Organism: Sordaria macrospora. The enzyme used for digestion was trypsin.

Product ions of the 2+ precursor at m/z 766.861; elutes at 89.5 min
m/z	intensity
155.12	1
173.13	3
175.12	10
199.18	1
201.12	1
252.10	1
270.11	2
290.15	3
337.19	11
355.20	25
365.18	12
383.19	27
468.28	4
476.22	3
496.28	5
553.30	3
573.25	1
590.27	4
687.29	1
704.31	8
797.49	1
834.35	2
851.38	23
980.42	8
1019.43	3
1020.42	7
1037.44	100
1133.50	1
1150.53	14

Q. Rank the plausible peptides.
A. {"(-17.03)-QASLIGEFNNWDR": 0.99}

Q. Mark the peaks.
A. SL-CO internal at 173.13 | y1 at 175.12 | SL internal at 201.12 | b3-H2O at 252.10 | b3 at 270.11 | y2 at 290.15 | a4 at 355.20 | b4-H2O at 365.18 | b4 at 383.19 | a5 at 468.28 | y3 at 476.22 | b5 at 496.28 | b6 at 553.30 | y4-NH3 at 573.25 | y4 at 590.27 | y5-NH3 at 687.29 | y5 at 704.31 | y6-NH3 at 834.35 | y6 at 851.38 | y7 at 980.42 | y8-H2O at 1019.43 | y8-NH3 at 1020.42 | y8 at 1037.44 | y9-NH3 at 1133.50 | y9 at 1150.53

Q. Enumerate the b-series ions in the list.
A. b3, b4, b5 and b6.